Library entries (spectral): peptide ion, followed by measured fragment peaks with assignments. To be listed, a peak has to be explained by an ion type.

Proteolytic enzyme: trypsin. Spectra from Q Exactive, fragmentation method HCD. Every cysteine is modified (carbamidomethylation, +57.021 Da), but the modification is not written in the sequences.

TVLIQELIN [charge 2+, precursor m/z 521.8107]
74.0605; 53 "a1"
86.0967; 999 "imm(L/I)"
87.0555; 101 "imm(N)"
101.0710; 19 "imm(Q)"
116.0338; 25 "y1-NH3"
133.0603; 647 "y1"
173.1274; 81 "a2"
183.1113; 24 "b2-H2O"
199.1808; 41 "internal LI-CO"
201.1221; 140 "b2"
227.1739; 30 "internal LI"
229.1167; 22 "y2-NH3"
242.1488; 17 "internal IQ"
243.1321; 17 "internal EL"
246.1436; 83 "y2"
258.1065; 28 "internal QE"
314.2054; 83 "b3"
371.1902; 62 "internal IQE"
427.2875; 17 "b4"
484.2723; 66 "internal LIQE"
538.3164; 19 "b5-NH3"
555.3447; 20 "b5"
666.3746; 68 "b6-H2O"
667.3686; 19 "b6-NH3"
684.3827; 70 "b6"
779.4545; 30 "b7-H2O"
797.4620; 18 "b7"
Conf.: 99%

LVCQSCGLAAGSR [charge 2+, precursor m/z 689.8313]
133.0426; 372 "imm(C(cam))"
175.1183; 212 "y1"
185.1640; 601 "a2"
213.1587; 264 "b2"
260.1051; 66 "internal VC"
289.0950; 428 "internal CQ"
319.1710; 265 "y3"
373.1889; 255 "b3"
376.1266; 128 "internal CQS"
390.2090; 302 "y4"
461.2453; 366 "y5"
494.7314; 58 "y10-H2O(2+)"
574.3293; 106 "y6"
574.7468; 221 "y11-H2O(2+)"
575.2446; 316 "y11-NH3(2+)"
583.7531; 670 "y11(2+)"
613.3429; 114 "y7-H2O"
631.3488; 379 "y7"
791.3779; 514 "y8"
878.4109; 999 "y9"
989.4446; 127 "b9"
1006.4682; 467 "y10"
1166.4998; 638 "y11"
Conf.: 99%

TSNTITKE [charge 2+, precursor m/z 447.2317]
74.0605; 992 "a1"
84.0446; 259 "imm(E-H2O)"
84.0811; 483 "imm(K-NH3)"
86.0967; 591 "imm(L/I)"
87.0556; 466 "imm(N)"
102.0548; 359 "imm(E)"
130.0492; 235 "y1-H2O"
148.0598; 606 "y1"
161.0913; 999 "a2"
171.0758; 136 "b2-H2O"
189.0862; 734 "b2"
276.1505; 262 "y2"
344.6784; 141 "y6-NH3(2+)"
377.2016; 469 "y3"
386.1639; 67 "b4-H2O"
404.1758; 117 "b4"
416.2154; 206 "internal SNTI"
438.2259; 68 "precursor-H2O(2+)"
490.2839; 193 "y4"
591.3309; 234 "y5"
688.3464; 143 "y6-NH3"
705.3755; 556 "y6"
792.3992; 189 "y7"
Conf.: 99%